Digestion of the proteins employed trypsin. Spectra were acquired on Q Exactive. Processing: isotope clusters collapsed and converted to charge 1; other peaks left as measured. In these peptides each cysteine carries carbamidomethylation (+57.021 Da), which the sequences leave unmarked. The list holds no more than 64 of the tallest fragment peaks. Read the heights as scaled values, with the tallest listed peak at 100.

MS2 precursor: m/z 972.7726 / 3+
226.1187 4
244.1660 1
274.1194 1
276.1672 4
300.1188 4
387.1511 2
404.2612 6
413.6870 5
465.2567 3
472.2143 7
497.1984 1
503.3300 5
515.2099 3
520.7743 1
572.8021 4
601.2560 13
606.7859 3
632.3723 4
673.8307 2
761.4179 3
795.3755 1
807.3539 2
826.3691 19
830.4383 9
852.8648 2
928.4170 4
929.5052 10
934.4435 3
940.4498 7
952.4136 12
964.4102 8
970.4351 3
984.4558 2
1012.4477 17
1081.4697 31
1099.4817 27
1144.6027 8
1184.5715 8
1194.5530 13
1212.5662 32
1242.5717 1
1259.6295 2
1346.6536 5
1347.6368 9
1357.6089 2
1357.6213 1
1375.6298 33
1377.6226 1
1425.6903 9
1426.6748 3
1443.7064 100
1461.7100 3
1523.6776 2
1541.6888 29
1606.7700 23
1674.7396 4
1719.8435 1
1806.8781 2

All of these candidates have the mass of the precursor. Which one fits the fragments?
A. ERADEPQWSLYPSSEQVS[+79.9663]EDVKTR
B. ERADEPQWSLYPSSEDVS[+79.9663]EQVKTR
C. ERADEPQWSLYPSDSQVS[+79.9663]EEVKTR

Answer: C
Looking at matched b and y ions, we get 16 for A, 15 for B and 19 for C.

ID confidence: 0.99
Fragment annotation:
m/z 1443.7064: y13-98
m/z 1375.6298: b11
m/z 1212.5662: b10
m/z 1081.4697: b9-18
m/z 1541.6888: y13
m/z 1099.4817: b9
m/z 1606.7700: y14-98
m/z 826.3691: b7
m/z 1012.4477: b8
m/z 1194.5530: b10-18
m/z 601.2560: b5
m/z 929.5052: y8-98
m/z 830.4383: y7-98
m/z 1347.6368: a11
m/z 1184.5715: a10
m/z 1144.6027: y10-98
m/z 472.2143: b4
m/z 404.2612: y3
m/z 1346.6536: y12-98
m/z 413.6870: b7^2+
m/z 503.3300: y4
m/z 276.1672: y2
m/z 928.4170: y7
m/z 572.8021: y10-98^2+
m/z 300.1188: internal-PSD
m/z 632.3723: y5
m/z 1674.7396: b14
m/z 226.1187: internal-PQ
m/z 515.2099: internal-PSDSQ
m/z 606.7859: b10^2+
m/z 465.2567: y8-98^2+
m/z 761.4179: y6
m/z 673.8307: y12-98^2+
m/z 1357.6089: y11
m/z 1806.8781: y16-98
m/z 387.1511: internal-PSDS
m/z 1259.6295: y11-98
m/z 1523.6776: y13-18
m/z 984.4558: a8
m/z 1357.6213: b11-18
m/z 1242.5717: y10
m/z 274.1194: internal-WS
m/z 1719.8435: y15-98